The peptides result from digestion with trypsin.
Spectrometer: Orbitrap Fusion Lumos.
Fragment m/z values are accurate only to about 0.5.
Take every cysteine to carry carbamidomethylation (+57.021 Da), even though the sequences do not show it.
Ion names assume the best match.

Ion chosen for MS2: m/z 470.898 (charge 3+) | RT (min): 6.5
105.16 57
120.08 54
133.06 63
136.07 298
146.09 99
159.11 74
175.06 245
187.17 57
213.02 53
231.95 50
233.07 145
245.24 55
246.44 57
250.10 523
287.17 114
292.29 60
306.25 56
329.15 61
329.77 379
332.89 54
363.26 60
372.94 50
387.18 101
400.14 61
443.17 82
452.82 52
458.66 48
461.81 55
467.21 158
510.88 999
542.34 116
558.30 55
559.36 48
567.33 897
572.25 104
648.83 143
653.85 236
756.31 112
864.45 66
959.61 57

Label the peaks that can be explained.
- 510.88: y_8^2
- 567.33: y_9^2
- 250.10: a_2
- 329.77: y_5^2
- 136.07: imm Y
- 175.06: y_1
- 467.21: y_7^2
- 648.83: y_10^2
- 542.34: y_4-NH3
- 756.31: y_6-NH3
- 387.18: y_6^2
- 363.26: a_3
- 558.30: y_9-H2O^2

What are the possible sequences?
NYLSCDVEVRR
How sure: 99%
Alternatives: -

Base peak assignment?
m/z 510.88 is due to y_8^2, that is, the last 8 residues (SCDVEVRR), charge 2+.

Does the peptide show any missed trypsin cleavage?
Missed cleavages: 1; C-terminal to R10.

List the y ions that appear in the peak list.
y1, y5, y6, y7, y8, y9 and y10.

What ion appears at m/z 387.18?
At m/z 387.18 the ion is y_6^2, which denotes the last 6 residues (DVEVRR), charge 2+.